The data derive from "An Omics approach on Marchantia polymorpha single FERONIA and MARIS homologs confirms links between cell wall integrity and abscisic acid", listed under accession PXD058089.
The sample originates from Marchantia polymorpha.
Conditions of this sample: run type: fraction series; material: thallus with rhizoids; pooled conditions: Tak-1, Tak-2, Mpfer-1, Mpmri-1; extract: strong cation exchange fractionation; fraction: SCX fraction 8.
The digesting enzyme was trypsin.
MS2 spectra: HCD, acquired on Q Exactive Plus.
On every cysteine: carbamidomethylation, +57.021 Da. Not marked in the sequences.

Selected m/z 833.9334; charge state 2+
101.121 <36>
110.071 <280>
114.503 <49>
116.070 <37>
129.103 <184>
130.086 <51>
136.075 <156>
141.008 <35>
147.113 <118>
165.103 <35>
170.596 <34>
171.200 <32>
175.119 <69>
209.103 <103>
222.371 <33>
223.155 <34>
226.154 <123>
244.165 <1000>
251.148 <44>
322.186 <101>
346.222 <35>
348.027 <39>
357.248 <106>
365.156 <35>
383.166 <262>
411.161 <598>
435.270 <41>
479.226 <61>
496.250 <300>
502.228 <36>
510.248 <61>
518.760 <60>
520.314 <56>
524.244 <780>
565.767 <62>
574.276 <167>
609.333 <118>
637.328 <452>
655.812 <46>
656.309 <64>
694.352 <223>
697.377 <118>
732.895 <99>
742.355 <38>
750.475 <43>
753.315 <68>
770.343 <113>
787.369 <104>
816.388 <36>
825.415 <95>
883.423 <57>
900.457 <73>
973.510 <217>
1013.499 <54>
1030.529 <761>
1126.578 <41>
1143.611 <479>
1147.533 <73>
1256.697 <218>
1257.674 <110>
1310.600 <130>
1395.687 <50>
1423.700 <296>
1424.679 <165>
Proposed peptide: SDAHLLGPNNQYLPK
Estimated probability: 99%
Also possible: none
Modified residues: none
Formula: C74H115N21O23
Calculated mass: 1665.8475 Da
Error: +2.9 ppm
Explained intensity: 84%
Cleavages seen: 11 of 14
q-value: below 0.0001
Source protein: TOG domain-containing protein (AXG93_1440s1130, A0A176W1X6)
Protein positions: 1042-1056
Observed mass: 1665.852 Da
Assigned peaks:
ion	m/z
y2	244.165
b5	524.244
y9	1030.529
b4	411.161
y10	1143.611
b6	637.328
a5	496.250
b13	1423.700
imm H	110.071
a4	383.166
b7	694.352
y11	1256.697
y8	973.510
y1-H2O	129.103
b11^2	574.276
imm Y	136.075
b12	1310.600
y2-H2O	226.154
y1	147.113
y12^2	697.377
a6	609.333
y3	357.248
int(AH)	209.103
int(AHL)	322.186
y13^2	732.895
precursor-NH3^2	825.415
b12^2 isotope	656.309
b11-NH3^2	565.767
b10^2	510.248
y4	520.314
y9-NH3	1013.499
y1-NH3	130.086
b12^2	655.812
int(HL)	251.148
y10-NH3	1126.578
int(AHLL)	435.270
int(HL-CO)	223.155